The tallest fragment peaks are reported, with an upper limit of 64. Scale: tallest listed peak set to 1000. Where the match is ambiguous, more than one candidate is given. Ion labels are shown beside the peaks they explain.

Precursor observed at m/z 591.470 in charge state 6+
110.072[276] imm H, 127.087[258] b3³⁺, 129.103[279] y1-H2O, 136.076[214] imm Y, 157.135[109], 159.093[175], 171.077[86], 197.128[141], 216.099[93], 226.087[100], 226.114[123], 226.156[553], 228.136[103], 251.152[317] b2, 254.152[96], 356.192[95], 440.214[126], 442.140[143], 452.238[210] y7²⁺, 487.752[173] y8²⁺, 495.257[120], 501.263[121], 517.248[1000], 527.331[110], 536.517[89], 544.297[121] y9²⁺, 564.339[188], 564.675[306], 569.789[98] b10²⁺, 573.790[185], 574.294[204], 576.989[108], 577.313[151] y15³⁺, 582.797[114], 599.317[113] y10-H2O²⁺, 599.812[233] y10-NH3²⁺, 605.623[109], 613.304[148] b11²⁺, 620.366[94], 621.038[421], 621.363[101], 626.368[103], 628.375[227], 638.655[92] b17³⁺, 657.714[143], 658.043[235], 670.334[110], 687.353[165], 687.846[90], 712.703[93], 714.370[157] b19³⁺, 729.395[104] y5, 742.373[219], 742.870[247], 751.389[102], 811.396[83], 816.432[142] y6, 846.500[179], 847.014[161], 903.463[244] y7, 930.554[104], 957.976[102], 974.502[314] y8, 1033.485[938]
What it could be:
* LHKPVTDMSESLAMHHVLNTSQLASSYQYKK (very likely, 90%)
PTMs: none | Matched intensity: 30% | Bond coverage: 12 of 30 | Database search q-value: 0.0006 | Protein's organism: Pogona vitticeps | Measured neutral mass: 3542.776 Da | Order taken from the database: L1-H2, P4-E10, L12-H16, L18-N19, T20-Q22, Y27-K31

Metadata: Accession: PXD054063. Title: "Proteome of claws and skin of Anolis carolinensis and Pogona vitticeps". Species listed for the study: Anolis carolinensis and Pogona vitticeps. Protease: trypsin. Acquisition: HCD on Orbitrap Exploris 480.